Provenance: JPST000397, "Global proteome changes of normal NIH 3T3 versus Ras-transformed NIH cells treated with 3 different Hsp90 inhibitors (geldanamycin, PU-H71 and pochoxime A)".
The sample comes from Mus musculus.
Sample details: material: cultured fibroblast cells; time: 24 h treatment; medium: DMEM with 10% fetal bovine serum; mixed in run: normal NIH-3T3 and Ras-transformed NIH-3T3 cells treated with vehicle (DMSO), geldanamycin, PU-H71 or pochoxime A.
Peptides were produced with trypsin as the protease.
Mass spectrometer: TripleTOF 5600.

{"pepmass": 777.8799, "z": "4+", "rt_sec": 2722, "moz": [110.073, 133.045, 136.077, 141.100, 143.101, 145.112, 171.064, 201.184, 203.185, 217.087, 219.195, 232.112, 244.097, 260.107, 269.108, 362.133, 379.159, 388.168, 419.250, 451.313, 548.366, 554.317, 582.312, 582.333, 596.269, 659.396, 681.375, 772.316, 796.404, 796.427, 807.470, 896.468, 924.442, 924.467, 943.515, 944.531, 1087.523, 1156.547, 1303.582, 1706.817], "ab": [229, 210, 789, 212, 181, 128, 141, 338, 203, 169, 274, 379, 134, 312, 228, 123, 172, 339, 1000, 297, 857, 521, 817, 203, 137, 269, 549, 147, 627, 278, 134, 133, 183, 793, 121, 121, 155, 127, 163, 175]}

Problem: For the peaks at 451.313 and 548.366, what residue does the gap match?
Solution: Between the peaks lies a gap of 97.053, matching proline (P), for which the residue mass is 97.053.

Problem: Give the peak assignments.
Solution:
m/z 451.313: y1 +K(itraq8)
m/z 548.366: y2 +P
m/z 807.470: y4 +MQ
m/z 1706.817: y11
m/z 419.250: b1 +(itraq8)-N
m/z 582.312: b2 +Y
m/z 681.375: b3 +V
m/z 796.404: b4 +D
m/z 924.467: b5 +Q
m/z 1087.523: b6 +Y
m/z 1303.582: b8 +SE
m/z 659.396: y3-NH3
m/z 1156.547: b7-H2O
m/z 554.317: a2
m/z 896.468: a5
m/z 379.159: int QYS

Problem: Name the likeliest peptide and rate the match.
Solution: (itraq8)-NYVDQYSEVC(cam)VQMLMHMQPK(itraq8) - confident, 99%